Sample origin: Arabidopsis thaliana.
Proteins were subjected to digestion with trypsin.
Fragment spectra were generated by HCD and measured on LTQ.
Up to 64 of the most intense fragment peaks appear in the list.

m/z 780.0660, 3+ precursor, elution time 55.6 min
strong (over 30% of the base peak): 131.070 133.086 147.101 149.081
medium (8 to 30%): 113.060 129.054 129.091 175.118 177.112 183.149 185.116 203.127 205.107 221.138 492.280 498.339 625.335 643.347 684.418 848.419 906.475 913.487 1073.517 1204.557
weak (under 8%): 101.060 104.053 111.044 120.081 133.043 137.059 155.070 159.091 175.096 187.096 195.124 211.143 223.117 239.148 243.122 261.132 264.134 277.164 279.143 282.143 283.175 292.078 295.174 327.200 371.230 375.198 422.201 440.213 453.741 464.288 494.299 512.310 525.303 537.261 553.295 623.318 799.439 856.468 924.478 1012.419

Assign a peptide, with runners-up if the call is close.
TPSLLMPPSPIMC(+57.02)GGDWPLLR
Conf.: 99%
Alternatives: nothing close

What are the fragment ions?
684.418 [y5+], 913.487 [y8+], 498.339 [y4+], 643.347 [b6+], 1073.517 [y9+], 492.280 [int. PPSPI], 1204.557 [y10+], 906.475 [b9-H2O+], 848.419 [y15++], 625.335 [b6-H2O+], 175.118 [y1+], 104.053 [imm M], 512.310 [b5+], 924.478 [b9+], 282.143 [int. PPS], 623.318 [int. PPSPIM], 264.134 [int. PPS-H2O], 159.091 [imm W], 133.043 [imm C(cam)], 856.468 [y7+], 494.299 [b5-H2O+], 799.439 [y6+], 537.261 [y9++]

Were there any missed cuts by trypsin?
No missed cleavages.

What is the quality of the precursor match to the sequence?
The expected m/z is 780.0634, making the error +3.3 ppm.

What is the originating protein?
Coatomer subunit alpha-2 (At2g21390, Q9SJT9), residues 792 to 812; it is shared, with other genes numbering 1.